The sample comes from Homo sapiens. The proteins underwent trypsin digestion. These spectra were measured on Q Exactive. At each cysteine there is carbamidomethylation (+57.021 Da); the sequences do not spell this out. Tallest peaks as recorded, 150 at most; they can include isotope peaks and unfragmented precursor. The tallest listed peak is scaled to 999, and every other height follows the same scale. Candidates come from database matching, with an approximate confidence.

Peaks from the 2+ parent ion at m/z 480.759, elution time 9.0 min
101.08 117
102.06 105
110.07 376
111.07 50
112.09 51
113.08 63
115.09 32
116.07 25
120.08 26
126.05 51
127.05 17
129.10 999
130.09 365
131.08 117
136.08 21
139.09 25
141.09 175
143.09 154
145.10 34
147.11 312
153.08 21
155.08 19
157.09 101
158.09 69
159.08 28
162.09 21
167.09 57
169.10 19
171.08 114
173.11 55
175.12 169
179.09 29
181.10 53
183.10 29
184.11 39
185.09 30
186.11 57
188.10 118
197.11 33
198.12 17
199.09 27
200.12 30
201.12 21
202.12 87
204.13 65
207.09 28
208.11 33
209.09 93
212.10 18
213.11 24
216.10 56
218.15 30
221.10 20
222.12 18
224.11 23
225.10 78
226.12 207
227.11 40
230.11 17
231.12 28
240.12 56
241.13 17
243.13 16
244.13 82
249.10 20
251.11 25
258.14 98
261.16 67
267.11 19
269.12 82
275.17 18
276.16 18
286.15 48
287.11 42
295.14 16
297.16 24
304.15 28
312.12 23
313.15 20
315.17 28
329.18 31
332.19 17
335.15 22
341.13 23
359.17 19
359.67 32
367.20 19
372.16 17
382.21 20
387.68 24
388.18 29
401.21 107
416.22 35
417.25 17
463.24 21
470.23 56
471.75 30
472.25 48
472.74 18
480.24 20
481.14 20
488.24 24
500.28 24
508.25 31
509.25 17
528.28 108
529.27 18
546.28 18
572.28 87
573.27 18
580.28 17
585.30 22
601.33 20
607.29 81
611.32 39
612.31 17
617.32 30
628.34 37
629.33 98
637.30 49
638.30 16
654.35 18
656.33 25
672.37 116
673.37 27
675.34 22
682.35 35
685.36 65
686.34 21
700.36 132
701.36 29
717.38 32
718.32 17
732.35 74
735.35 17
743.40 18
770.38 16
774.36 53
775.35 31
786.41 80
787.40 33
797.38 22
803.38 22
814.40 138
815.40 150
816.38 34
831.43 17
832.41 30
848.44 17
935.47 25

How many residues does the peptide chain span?
8 amino acid residues.

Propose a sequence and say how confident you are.
1. ERLETANK (confident, 98%)

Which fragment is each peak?
130.09 (y(1)-NH3), 147.11 (y(1)), 814.40 (b(7)), 700.36 (b(6)), 672.37 (a(6)), 528.28 (b(4)), 102.06 (a(1)), 629.33 (b(5)), 244.13 (y(2)-NH3), 269.12 (b(2)-NH3), 786.41 (a(7)), 261.16 (y(2)), 286.15 (b(2)), 472.25 (precursor-NH3++), 611.32 (b(5)-H2O), 416.22 (y(4)-NH3), 682.35 (b(6)-H2O), 329.18 (y(6)-H2O++), 471.75 (precursor-H2O++), 701.36 (b(6) M+1), 315.17 (b(5)++), 797.38 (b(7)-NH3), 382.21 (b(3)-NH3), 601.33 (a(5)), 529.27 (b(4) M+1), 332.19 (y(3))

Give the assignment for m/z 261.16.
m/z 261.16 is due to y(2), that is, the last 2 residues (NK), charge 1+.